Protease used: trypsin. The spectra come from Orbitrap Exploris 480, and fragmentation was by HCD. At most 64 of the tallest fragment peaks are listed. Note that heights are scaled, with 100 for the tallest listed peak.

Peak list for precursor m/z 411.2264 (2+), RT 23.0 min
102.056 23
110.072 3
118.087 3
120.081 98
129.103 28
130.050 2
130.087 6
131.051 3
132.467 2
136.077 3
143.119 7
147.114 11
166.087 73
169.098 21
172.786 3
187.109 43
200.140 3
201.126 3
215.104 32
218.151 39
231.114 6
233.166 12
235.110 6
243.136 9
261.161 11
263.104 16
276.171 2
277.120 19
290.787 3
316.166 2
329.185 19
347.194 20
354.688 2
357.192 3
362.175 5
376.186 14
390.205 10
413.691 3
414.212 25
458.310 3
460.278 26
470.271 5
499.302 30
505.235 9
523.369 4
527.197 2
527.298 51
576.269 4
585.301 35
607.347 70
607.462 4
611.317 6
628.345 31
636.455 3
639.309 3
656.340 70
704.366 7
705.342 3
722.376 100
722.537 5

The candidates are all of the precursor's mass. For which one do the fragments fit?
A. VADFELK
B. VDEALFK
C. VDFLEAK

Pick C, VDFLEAK. In terms of matched b and y ions, the counts are 2 for A, 4 for B and 8 for C.

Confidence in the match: 0.99
Identified fragments: 722.376 -> y6+, 120.081 -> imm. F, 607.347 -> y5+, 187.109 -> a2+, 218.151 -> y2+, 215.104 -> b2+, 129.103 -> y1-H2O+, 460.278 -> y4+, 102.056 -> imm. E, 347.194 -> y3+, 329.185 -> y3-H2O+, 263.104 -> internal DF, 376.186 -> internal DFL, 233.166 -> internal FL-CO, 261.161 -> internal FL, 147.114 -> y1+, 390.205 -> internal FLE, 505.235 -> internal DFLE, 243.136 -> internal LE, 704.366 -> y6-H2O+, 130.087 -> y1-NH3+, 235.110 -> internal DF-CO, 362.175 -> b3+, 201.126 -> y2-NH3+, 200.140 -> y2-H2O+